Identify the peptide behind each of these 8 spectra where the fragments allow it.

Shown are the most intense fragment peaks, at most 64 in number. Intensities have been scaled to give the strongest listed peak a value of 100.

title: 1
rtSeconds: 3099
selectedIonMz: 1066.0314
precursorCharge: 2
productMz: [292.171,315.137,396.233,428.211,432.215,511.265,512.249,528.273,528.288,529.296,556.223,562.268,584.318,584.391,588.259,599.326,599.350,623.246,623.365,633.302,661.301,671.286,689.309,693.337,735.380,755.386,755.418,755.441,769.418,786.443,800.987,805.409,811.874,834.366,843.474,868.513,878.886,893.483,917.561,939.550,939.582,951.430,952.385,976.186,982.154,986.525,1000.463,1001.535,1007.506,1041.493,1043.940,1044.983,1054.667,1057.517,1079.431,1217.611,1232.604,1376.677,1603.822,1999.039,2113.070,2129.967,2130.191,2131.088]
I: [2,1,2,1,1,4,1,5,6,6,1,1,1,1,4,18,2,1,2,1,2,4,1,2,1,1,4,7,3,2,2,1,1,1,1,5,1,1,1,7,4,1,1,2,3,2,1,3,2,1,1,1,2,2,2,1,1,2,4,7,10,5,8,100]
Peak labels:
mz,ion
315.137,b4
396.233,PLGQ internal
511.265,y5-NH3
528.288,y5
588.259,b6
599.326,y6
671.286,b7-H2O
689.309,b7
755.418,y7
868.513,y8
939.550,y9
1376.677,b13
1603.822,b15
1999.039,b19
2131.088,precursor
Sequence: AGGEC(+57.02)LTFDQLALRAPLGQN
How sure: very likely, 90%
Chemical formula: C91H147N27O30S
Precursor mass error: -2.1 ppm
Observed mass: 2130.048 Da
Specificity: one end was not made by the enzyme

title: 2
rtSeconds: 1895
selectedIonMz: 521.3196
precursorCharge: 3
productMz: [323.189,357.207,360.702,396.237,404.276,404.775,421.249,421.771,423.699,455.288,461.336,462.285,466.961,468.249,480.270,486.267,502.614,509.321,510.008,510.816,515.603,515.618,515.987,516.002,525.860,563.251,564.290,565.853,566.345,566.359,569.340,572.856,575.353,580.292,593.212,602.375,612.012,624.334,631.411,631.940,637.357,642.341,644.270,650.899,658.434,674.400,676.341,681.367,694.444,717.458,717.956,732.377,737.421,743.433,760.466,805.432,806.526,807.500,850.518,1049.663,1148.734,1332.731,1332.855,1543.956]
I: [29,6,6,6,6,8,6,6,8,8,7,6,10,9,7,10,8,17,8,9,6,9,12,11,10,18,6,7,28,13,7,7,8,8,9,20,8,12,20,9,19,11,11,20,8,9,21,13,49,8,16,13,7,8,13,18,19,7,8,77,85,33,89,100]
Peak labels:
mz,ion
404.276,y6²⁺
565.853,y9-H2O²⁺
566.345,y4
566.359,y9-NH3²⁺
624.334,b6-H2O
631.411,y10²⁺
650.899,b11-H2O²⁺
694.444,y5
717.458,y12²⁺
737.421,b7-H2O
850.518,b8-H2O
1049.663,y8
1148.734,y9
1332.855,y11
Sequence: QTALVELLKH(+57.02)KPK
How sure: long shot, 25%
Alternative assignments: QTALVELLKHK(+57.02)PK, long shot, 25%; QTALVELLK(+57.02)HKPK, long shot, 20%
Observed mass: 1560.937 Da

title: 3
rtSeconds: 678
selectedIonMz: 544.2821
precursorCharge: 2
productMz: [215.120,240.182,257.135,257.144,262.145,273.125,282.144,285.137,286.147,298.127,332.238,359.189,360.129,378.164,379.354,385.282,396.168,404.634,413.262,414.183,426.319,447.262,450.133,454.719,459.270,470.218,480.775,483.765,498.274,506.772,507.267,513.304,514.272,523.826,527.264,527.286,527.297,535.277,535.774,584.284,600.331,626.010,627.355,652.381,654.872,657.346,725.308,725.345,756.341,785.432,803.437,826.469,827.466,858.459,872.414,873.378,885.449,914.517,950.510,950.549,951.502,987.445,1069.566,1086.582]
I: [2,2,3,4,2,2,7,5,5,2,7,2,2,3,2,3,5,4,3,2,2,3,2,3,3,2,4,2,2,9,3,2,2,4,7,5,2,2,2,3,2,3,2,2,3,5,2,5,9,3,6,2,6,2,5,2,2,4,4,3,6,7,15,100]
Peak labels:
mz,ion
257.144,a2
285.137,b2
332.238,y2
396.168,b3-H2O
414.183,b3
447.262,y3
527.264,b4
535.277,precursor-H2O²⁺
535.774,precursor-NH3²⁺
584.284,b5
756.341,b7
785.432,y7-H2O
803.437,y7
950.510,y8
Sequence: HFEIGGDK(+57.02)K
How sure: likely, 70%
Observed mass: 1086.550 Da

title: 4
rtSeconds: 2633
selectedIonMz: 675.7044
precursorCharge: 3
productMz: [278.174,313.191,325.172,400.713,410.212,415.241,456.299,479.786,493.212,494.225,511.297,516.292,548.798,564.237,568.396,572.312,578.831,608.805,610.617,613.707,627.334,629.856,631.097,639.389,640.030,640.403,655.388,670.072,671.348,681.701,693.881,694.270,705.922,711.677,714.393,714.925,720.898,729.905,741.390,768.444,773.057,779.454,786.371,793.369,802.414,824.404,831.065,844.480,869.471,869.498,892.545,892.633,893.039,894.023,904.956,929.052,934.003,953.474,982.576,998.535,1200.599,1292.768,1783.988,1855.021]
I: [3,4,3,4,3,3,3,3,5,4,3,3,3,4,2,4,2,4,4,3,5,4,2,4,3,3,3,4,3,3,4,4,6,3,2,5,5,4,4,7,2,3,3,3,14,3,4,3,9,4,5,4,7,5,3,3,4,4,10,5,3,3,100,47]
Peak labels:
mz,ion
493.212,PEEH internal
578.831,b10²⁺
639.389,y6
693.881,b12²⁺
705.922,y13-H2O²⁺
714.925,y13²⁺
768.444,y7
779.454,y14²⁺
982.576,y9
1783.988,y16
1855.021,y17
Sequence: (+57.02)-IAPEEHPVLLTEAPLNPK
How sure: toss-up, 40%
Observed mass: 2024.091 Da

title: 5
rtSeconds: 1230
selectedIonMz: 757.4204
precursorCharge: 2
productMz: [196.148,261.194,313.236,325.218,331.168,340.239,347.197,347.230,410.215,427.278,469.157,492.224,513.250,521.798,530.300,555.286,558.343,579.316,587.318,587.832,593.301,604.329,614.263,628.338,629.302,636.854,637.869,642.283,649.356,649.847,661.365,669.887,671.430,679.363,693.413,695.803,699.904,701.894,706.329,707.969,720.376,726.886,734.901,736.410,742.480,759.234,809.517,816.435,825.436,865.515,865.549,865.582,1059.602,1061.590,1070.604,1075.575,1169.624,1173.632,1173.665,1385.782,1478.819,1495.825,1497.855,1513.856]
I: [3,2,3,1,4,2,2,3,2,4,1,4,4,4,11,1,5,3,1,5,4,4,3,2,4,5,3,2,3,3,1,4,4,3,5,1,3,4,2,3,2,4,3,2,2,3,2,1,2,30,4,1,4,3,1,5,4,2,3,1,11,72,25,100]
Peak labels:
mz,ion
530.300,y9²⁺
558.343,y5
587.318,y10²⁺
628.338,y11-NH3²⁺
636.854,y11²⁺
649.356,b5
661.365,b12-H2O²⁺
671.430,y6
693.413,y12²⁺
825.436,b7-H2O
865.515,y8
1059.602,y9
1173.632,y10
1385.782,y12
1513.856,precursor
Sequence: QLVNH(+57.02)GHILVNGR
How sure: likely, 70%
Observed mass: 1512.826 Da

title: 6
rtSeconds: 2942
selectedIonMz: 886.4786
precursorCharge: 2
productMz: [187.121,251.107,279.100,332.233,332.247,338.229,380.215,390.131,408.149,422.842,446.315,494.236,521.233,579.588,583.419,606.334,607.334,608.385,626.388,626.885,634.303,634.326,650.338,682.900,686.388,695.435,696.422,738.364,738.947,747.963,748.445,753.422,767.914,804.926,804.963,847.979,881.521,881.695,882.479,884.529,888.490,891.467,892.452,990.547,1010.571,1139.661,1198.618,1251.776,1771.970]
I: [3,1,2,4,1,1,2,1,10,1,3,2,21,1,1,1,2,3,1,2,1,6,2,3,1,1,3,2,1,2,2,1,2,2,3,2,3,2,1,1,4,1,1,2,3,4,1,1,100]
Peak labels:
mz,ion
251.107,a2
279.100,b2
332.233,y2
390.131,b3-H2O
408.149,b3
521.233,b4
608.385,y4
626.388,y10²⁺
626.885,y10²⁺+i
634.303,b5
682.900,y11²⁺
804.926,b13-NH3²⁺
804.963,y13²⁺
881.521,y7
891.467,b7
990.547,b8
1010.571,y8
1771.970,precursor
Sequence: YDEIIKEVSSYLK(+57.02)K
How sure: likely, 70%
Observed mass: 1770.943 Da

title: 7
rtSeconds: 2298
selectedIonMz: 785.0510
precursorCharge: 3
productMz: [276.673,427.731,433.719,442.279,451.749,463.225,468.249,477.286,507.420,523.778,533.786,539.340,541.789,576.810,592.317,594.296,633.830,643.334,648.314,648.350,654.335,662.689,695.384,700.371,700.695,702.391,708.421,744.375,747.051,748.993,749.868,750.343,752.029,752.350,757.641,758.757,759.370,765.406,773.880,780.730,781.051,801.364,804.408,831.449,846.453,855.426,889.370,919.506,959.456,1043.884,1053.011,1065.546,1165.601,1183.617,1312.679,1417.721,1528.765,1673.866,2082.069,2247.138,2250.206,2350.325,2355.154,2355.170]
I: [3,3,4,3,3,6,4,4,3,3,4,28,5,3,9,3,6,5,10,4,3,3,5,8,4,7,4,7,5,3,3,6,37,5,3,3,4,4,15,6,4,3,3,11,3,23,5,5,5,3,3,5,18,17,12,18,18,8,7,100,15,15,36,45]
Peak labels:
mz,ion
442.279,y4
539.340,y5
594.296,b10²⁺
648.314,y11²⁺
702.391,y6
804.408,y14-NH3²⁺
831.449,y7
959.456,b8
1053.011,b18-NH3²⁺
1065.546,y9
Sequence: (+57.02)-M(+15.99)TPTKPMVVETFSEYPPLGR
How sure: long shot, 25%
Alternative assignments: M(+15.99)TPTKPM(+57.02)VVETFSEYPPLGR, long shot, 5%
Observed mass: 2352.131 Da

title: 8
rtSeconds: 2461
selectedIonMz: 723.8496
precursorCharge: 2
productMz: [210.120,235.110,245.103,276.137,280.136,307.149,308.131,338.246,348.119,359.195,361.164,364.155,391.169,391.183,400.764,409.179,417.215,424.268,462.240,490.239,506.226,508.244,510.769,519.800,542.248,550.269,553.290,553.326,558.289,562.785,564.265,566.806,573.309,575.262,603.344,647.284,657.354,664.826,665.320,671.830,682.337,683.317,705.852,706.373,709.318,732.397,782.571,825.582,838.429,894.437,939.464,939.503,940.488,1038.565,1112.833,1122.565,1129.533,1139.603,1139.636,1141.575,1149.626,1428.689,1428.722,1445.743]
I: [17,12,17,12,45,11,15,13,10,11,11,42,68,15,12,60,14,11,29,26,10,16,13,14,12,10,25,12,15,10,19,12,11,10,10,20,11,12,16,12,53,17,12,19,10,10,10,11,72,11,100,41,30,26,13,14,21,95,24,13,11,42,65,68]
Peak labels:
mz,ion
280.136,a2
308.131,b2
391.169,b3-H2O
409.179,b3
490.239,b4-H2O
508.244,b4
510.769,y9-H2O²⁺
553.290,y4
682.337,y5
838.429,y7
894.437,b8
1122.565,y10-NH3
1139.603,y10
Sequence: (+57.02)-SYTVTGVEMFQK
How sure: long shot, 35%
Observed mass: 1445.685 Da

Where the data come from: Sample origin: Arabidopsis thaliana. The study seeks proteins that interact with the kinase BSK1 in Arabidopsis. Conditions of this sample: material: seedlings; time: 10 days; extract: anti-GFP immunoprecipitation. Enzymatic digestion was performed using trypsin. Spectra were recorded on timsTOF Pro using CID fragmentation.